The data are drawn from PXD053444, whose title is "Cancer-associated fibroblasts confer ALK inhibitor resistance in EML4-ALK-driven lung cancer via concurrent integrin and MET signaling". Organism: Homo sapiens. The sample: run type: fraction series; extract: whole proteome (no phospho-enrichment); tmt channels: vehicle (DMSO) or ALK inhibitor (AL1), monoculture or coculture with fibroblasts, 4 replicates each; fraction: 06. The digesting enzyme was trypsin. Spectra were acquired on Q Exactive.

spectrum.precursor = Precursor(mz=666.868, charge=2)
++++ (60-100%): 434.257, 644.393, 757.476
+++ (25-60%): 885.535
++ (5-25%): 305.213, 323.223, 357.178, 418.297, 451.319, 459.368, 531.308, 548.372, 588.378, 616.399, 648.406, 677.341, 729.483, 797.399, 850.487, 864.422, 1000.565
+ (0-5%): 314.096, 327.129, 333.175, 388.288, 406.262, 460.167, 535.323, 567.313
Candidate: [TMTpro]-EPLLQDTNV, probability 0.98
Mods: a TMTpro tag on the N-terminus
Formula: C52[13C]7H98N12[15N]2O20
Calculated monoisotopic mass: 1331.7257 Da
Share of listed intensity explained: 72%
Bonds covered: 6 of 8
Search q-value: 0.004
Source protein: Hippocampus abundant transcript 1 protein (MFSD14A, Q96MC6)
Location: 482-490
Taxon: Homo sapiens
Precursor neutral mass: 1331.721 Da
Ions assigned: 333.175 y(3); 434.257 b(1); 531.308 b(2); 644.393 b(3); 757.476 b(4); 885.535 b(5); 1000.565 b(6); 406.262 a(1); 616.399 a(3); 729.483 a(4); 357.178 int LQD; 567.313 int PLLQD; 305.213 cleaved tag